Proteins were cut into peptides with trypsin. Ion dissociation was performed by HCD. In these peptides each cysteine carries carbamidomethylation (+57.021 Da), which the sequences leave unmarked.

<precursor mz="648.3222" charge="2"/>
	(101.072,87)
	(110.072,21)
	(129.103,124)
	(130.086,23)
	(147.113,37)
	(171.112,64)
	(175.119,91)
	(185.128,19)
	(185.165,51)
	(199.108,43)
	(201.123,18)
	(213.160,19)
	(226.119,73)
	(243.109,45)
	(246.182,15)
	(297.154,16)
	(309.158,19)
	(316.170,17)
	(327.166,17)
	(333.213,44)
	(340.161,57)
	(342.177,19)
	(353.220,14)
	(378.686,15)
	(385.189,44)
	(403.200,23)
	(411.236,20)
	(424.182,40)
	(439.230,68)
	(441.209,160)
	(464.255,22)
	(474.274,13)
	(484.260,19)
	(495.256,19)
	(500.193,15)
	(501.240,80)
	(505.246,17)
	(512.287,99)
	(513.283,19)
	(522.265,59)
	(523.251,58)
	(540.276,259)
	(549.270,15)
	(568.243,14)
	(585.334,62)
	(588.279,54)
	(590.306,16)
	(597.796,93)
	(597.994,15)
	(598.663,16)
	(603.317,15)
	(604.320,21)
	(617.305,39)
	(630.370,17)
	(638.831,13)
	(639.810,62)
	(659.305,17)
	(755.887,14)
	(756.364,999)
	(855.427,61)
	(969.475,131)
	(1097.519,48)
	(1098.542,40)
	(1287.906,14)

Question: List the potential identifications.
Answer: TPQNVPASPGGDR
ID confidence: 0.99

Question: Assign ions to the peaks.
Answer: 101.072: Q immonium, 171.112: a(2), 175.119: y(1), 199.108: b(2), 226.119: internal PQ, 243.109: internal QN, 309.158: b(3)-18, 327.166: b(3), 340.161: internal PQN, 342.177: internal QNV, 378.686: y(8)^2+, 424.182: b(4)-17, 439.230: internal PQNV, 441.209: b(4), 501.240: y(5), 522.265: b(5)-18, 523.251: b(5)-17, 540.276: b(5), 549.270: y(11)^2+, 588.279: y(6), 597.796: y(12)^2+, 639.810: precursor-17^2+, 659.305: y(7), 756.364: y(8), 855.427: y(9), 969.475: y(10)

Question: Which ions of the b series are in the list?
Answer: b2, b3, b4 and b5.

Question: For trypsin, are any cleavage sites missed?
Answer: It has none.

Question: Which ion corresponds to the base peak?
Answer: The signal at m/z 756.364 is annotated y(8): the last 8 residues (PASPGGDR), charge 1+.

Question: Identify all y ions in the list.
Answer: y1, y5, y6, y7, y8, y9, y10, y11 and y12.